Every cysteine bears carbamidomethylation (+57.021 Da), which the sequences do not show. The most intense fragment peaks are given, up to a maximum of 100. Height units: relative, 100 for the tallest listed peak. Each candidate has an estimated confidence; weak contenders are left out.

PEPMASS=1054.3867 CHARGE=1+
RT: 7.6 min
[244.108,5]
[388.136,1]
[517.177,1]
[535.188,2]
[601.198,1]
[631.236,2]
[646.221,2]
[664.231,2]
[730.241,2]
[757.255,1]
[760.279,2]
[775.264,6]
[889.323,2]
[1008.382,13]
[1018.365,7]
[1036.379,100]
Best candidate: FGGEEEEEE
P(correct): 0.90
Other contenders: n/a
Modifications: none
Theoretical neutral mass: 1053.3775 Da
Share of listed intensity explained: 81%
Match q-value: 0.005
Species: Homo sapiens
Marked peaks:
388.14: y3-18
517.18: y4-18
535.19: y4
631.24: b6-18
646.22: y5-18
664.23: y5
760.28: b7-18
775.26: y6-18
889.32: b8-18
1036.38: precursor-18

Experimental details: Sample organism: Homo sapiens. Experimental condition: strain: A375; material: melanoma cells; extract: MHC class I immunopeptides (mild acid elution); method: Orbitrap Astral, data dependent acquisition. No protease was added before measurement. The spectra were recorded with HCD fragmentation.